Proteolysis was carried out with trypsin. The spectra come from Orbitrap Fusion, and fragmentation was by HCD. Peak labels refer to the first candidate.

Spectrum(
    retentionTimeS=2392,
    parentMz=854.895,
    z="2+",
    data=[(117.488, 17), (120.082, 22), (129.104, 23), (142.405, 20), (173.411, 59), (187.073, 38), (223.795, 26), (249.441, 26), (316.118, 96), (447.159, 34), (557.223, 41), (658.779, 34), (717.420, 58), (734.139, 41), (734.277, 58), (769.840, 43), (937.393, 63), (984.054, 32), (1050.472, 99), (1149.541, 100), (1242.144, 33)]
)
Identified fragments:
937.39,y8
1050.47,y9 +I
1149.54,y10 +V
187.07,b2 +GE
316.12,b3 +E
447.16,b4 +M
129.10,y1-H2O
Proposed peptides:
- GEEMIVIDTNDSEEK, high
Calculated mass: 1707.7509 Da | Explained intensity: 47% | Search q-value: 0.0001